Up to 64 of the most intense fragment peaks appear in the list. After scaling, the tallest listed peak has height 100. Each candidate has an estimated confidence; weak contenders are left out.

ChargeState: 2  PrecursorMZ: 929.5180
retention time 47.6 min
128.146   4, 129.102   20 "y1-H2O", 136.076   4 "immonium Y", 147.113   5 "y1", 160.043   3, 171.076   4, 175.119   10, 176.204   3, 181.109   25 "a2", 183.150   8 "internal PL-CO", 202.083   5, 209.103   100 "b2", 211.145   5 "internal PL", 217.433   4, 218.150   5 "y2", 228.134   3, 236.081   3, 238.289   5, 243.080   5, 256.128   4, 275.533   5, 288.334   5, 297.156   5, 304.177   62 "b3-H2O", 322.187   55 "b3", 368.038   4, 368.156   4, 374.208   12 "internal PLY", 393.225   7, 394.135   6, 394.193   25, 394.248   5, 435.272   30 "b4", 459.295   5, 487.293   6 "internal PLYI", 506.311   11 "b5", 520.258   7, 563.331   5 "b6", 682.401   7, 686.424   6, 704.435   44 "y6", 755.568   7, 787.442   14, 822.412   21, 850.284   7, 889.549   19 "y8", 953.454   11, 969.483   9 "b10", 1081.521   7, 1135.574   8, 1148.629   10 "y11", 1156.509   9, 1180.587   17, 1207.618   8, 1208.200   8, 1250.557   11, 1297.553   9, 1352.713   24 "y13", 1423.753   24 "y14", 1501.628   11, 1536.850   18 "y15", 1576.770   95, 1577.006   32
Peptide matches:
1) HAIIAGFGSDGKPLYIAK | confident
Formula: C87H136N22O23
Precursor mass error: +3.5 ppm
Explained intensity: 55%
Cleavages seen: 10 of 17
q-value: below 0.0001
Neutral mass: 1857.021 Da

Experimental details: Organism(s): Schistosoma mansoni. enzyme=trypsin.